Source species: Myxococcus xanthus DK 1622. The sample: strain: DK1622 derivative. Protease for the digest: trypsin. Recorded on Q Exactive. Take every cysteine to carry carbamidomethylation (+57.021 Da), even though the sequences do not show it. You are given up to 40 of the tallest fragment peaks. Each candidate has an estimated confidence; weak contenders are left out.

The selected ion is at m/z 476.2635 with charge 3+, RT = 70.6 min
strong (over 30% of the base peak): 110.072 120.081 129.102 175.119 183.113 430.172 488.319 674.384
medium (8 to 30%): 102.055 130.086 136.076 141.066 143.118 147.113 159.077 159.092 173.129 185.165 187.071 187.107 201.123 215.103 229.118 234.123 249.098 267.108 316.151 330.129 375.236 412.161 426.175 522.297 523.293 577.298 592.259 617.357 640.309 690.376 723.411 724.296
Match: EHYPLIGELSLR, near certain
Modified residues: none | Calculated monoisotopic mass: 1425.7616 Da | Mass error: +4.9 ppm | Share of listed intensity explained: 56% | From protein: GST N-terminal domain-containing protein (MXAN_5252, Q1D1R9) | Protein positions: 32-43 | Species: Myxococcus xanthus | Measured neutral mass: 1425.769 Da | Order not fixed by the main ion series: E1-H2, P4-L5, S10-L11
Fragment ions: 102.055 a1, 110.072 immonium H, 136.076 immonium Y, 159.077 GE-28 internal, 173.129 LS-28 internal, 175.119 y1, 183.113 LS-18 internal, 187.071 GE internal, 201.123 LS internal, 249.098 b2-18, 267.108 b2, 375.236 y3, 412.161 b3-18, 430.172 b3, 488.319 y4, 617.357 y5, 640.309 b5, 674.384 y6